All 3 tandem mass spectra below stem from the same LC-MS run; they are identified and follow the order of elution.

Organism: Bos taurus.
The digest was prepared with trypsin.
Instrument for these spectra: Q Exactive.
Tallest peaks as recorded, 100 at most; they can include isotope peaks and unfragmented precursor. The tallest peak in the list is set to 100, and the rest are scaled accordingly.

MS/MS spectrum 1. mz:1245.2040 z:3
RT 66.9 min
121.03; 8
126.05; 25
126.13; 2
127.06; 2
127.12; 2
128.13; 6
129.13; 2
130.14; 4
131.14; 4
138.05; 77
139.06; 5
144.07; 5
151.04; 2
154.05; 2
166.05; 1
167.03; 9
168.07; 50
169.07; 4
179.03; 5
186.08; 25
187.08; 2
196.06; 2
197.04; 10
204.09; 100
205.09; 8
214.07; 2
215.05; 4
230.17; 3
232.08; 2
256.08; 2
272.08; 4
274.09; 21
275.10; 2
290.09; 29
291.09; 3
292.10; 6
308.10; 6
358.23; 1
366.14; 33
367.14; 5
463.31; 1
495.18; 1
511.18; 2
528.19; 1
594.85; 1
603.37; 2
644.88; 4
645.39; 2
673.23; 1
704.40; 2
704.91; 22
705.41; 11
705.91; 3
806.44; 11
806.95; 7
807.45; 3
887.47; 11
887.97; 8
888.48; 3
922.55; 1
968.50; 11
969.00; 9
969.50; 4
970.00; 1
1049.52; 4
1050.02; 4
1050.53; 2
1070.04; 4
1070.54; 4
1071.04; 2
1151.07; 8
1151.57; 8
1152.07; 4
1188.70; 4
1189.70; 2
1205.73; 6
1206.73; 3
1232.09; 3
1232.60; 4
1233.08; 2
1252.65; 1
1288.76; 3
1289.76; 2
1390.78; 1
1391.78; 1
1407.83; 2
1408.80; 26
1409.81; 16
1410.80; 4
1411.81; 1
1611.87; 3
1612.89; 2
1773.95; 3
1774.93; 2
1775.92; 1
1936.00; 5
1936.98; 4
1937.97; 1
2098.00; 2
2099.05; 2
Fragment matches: 463.31 is y2 | 358.23 is b1 | 138.05 is HexNAc fragment | 144.07 is HexNAc fragment | 168.07 is HexNAc-2H2O | 186.08 is HexNAc-H2O | 204.09 is HexNAc | 274.09 is NeuAc-H2O | 290.09 is NeuGc-H2O | 292.10 is NeuAc | 308.10 is NeuGc | 366.14 is HexHexNAc | 528.19 is Hex2HexNAc | 603.37 is Y0^2 | 704.91 is Y1^2 | 806.44 is Y2^2 | 887.47 is Y3^2 | 968.50 is Y4^2 | 1049.52 is Y5^2 | 1205.73 is Y0 | 1408.80 is Y1 | 1611.87 is Y2 | 1773.95 is Y3 | 1936.00 is Y4 | 2098.00 is Y5 | 230.17 is whole tag | 126.13 is tag reporter | 127.12 is tag reporter | 128.13 is tag reporter | 129.13 is tag reporter | 130.14 is tag reporter | 131.14 is tag reporter | 139.06 is HexNAc fragment M+1 | 169.07 is HexNAc-2H2O M+1 | 187.08 is HexNAc-H2O M+1 | 205.09 is HexNAc M+1 | 275.10 is NeuAc-H2O M+1 | 291.09 is NeuGc-H2O M+1 | 367.14 is HexHexNAc M+1 | 705.41 is Y1^2 M+1 | 705.91 is Y1^2 M+2 | 806.95 is Y2^2 M+1 | 807.45 is Y2^2 M+2 | 887.97 is Y3^2 M+1 | 888.48 is Y3^2 M+2 | 969.00 is Y4^2 M+1 | 969.50 is Y4^2 M+2 | 970.00 is Y4^2 M+3 | 1050.02 is Y5^2 M+1 | 1050.53 is Y5^2 M+2 | 1206.73 is Y0 M+1 | 1409.81 is Y1 M+1 | 1410.80 is Y1 M+2 | 1411.81 is Y1 M+3
Candidate sequences:
1) [TMT6plex]-QN[Glycan:HexNAc4Hex5NeuAc1NeuGc2]GTLSK[TMT6plex], strong

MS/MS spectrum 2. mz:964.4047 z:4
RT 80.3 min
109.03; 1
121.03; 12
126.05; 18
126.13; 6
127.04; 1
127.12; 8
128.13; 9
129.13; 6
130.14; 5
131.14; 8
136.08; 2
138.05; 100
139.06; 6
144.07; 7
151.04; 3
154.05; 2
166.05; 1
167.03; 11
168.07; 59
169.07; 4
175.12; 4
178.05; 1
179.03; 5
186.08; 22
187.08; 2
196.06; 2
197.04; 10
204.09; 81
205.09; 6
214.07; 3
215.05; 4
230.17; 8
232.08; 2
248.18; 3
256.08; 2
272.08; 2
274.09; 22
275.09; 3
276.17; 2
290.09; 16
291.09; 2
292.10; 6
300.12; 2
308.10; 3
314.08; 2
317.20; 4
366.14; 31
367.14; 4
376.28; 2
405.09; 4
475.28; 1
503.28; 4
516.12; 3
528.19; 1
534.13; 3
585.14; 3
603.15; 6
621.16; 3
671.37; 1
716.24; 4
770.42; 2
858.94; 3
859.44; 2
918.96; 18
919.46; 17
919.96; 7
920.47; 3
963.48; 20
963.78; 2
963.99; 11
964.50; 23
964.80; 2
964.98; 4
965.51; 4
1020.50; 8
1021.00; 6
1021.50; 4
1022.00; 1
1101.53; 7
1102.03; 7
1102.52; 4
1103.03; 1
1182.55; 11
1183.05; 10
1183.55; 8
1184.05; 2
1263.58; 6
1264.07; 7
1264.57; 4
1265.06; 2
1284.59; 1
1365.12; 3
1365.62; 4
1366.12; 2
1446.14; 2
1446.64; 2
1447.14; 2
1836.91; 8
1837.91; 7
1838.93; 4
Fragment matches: 175.12 is y1 | 317.20 is b1 | 503.28 is b2 | 671.37 is b4 | 1101.53 is b8 | 475.28 is a2 | 138.05 is HexNAc fragment | 144.07 is HexNAc fragment | 168.07 is HexNAc-2H2O | 186.08 is HexNAc-H2O | 204.09 is HexNAc | 274.09 is NeuAc-H2O | 290.09 is NeuGc-H2O | 292.10 is NeuAc | 308.10 is NeuGc | 366.14 is HexHexNAc | 528.19 is Hex2HexNAc | 918.96 is Y1^2 | 1020.50 is Y2^2 | 1182.55 is Y4^2 | 1263.58 is Y5^2 | 1836.91 is Y1 | 230.17 is whole tag | 126.13 is tag reporter | 127.12 is tag reporter | 128.13 is tag reporter | 129.13 is tag reporter | 130.14 is tag reporter | 131.14 is tag reporter | 139.06 is HexNAc fragment M+1 | 169.07 is HexNAc-2H2O M+1 | 187.08 is HexNAc-H2O M+1 | 205.09 is HexNAc M+1 | 275.09 is NeuAc-H2O M+1 | 291.09 is NeuGc-H2O M+1 | 367.14 is HexHexNAc M+1 | 919.46 is Y1^2 M+1 | 919.96 is Y1^2 M+2 | 920.47 is Y1^2 M+3 | 1021.00 is Y2^2 M+1 | 1021.50 is Y2^2 M+2 | 1022.00 is Y2^2 M+3 | 1102.52 is b8 M+1 | 1183.05 is Y4^2 M+1 | 1183.55 is Y4^2 M+2 | 1184.05 is Y4^2 M+3 | 1264.07 is Y5^2 M+1 | 1264.57 is Y5^2 M+2 | 1265.06 is Y5^2 M+3 | 1837.91 is Y1 M+1 | 1838.93 is Y1 M+2
Candidate sequences:
1) [TMT6plex]-SWPAVGN[Glycan:HexNAc4Hex5NeuAc1NeuGc1]C[Carbamidomethyl]SSAIR, strong

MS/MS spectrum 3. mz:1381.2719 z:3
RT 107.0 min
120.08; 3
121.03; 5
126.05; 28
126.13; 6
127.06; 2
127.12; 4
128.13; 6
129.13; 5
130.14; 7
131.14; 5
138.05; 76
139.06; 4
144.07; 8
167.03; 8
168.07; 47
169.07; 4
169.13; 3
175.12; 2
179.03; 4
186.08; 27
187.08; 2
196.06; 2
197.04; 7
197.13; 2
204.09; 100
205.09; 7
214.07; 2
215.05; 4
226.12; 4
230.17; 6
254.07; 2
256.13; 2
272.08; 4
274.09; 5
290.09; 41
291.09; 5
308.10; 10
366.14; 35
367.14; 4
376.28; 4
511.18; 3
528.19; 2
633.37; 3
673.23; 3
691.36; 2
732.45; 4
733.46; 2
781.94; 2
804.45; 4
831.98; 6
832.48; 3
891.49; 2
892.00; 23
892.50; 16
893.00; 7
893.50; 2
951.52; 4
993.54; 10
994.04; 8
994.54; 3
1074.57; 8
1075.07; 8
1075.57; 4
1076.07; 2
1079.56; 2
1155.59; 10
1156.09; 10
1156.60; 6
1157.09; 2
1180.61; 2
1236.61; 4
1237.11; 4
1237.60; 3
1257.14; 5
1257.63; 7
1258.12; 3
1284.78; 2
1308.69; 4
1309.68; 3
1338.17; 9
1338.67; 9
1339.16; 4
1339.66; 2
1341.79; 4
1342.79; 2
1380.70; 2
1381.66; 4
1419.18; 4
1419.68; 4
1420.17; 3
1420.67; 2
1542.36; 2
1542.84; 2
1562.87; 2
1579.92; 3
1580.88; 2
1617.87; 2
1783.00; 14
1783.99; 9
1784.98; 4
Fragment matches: 376.28 is y1 | 633.37 is y3 | 138.05 is HexNAc fragment | 144.07 is HexNAc fragment | 168.07 is HexNAc-2H2O | 186.08 is HexNAc-H2O | 204.09 is HexNAc | 290.09 is NeuGc-H2O | 308.10 is NeuGc | 366.14 is HexHexNAc | 528.19 is Hex2HexNAc | 892.00 is Y1^2 | 993.54 is Y2^2 | 1074.57 is Y3^2 | 1155.59 is Y4^2 | 1236.61 is Y5^2 | 1579.92 is Y0 | 1783.00 is Y1 | 120.08 is imm. F | 230.17 is whole tag | 126.13 is tag reporter | 127.12 is tag reporter | 128.13 is tag reporter | 129.13 is tag reporter | 130.14 is tag reporter | 131.14 is tag reporter | 139.06 is HexNAc fragment M+1 | 169.07 is HexNAc-2H2O M+1 | 187.08 is HexNAc-H2O M+1 | 205.09 is HexNAc M+1 | 291.09 is NeuGc-H2O M+1 | 367.14 is HexHexNAc M+1 | 892.50 is Y1^2 M+1 | 893.00 is Y1^2 M+2 | 893.50 is Y1^2 M+3 | 994.04 is Y2^2 M+1 | 994.54 is Y2^2 M+2 | 1075.07 is Y3^2 M+1 | 1075.57 is Y3^2 M+2 | 1076.07 is Y3^2 M+3 | 1156.09 is Y4^2 M+1 | 1156.60 is Y4^2 M+2 | 1157.09 is Y4^2 M+3 | 1237.11 is Y5^2 M+1 | 1237.60 is Y5^2 M+2 | 1783.99 is Y1 M+1 | 1784.98 is Y1 M+2
Candidate sequences:
1) [TMT6plex]-FNLTEIQEK[TMT6plex] carrying about 2561 Da of N-glycan of unsettled composition, taking the precursor as the M+1 isotope peak, strong